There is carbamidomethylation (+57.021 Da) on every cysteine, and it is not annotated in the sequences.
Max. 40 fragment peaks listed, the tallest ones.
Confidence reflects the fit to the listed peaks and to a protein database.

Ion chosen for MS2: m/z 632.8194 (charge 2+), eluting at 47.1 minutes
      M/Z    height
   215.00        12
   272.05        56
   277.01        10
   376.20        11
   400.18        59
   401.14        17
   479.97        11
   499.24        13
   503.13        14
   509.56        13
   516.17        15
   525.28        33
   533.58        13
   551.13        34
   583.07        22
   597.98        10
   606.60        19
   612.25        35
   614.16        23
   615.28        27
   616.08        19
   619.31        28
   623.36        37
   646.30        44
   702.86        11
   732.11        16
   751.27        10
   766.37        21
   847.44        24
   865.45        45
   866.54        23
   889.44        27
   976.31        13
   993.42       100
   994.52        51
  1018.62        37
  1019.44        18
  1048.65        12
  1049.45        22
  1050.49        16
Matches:
* VFEDQFVQPR - 0.99
PTMs: none
Chemical formula: C58H85N15O17
Theoretical neutral mass: 1263.6248 Da
Mass error: -0.4 ppm
Explained intensity: 60%
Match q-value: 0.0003
Fragment assignments: 272.05: y2, 400.18: y3, 499.24: y4, 646.30: y5, 889.44: y7, 1018.62: y8, 376.20: b3, 619.31: b5, 766.37: b6, 865.45: b7, 993.42: b8, 847.44: b7-H2O, 623.36: precursor-H2O 2+, 401.14: y3 isotope, 866.54: b7 isotope, 994.52: b8 isotope, 1019.44: y8 isotope

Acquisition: Protein cleavage by trypsin. The data were collected using CID fragmentation. Fragment masses are of low resolution, good to about 0.5 m/z.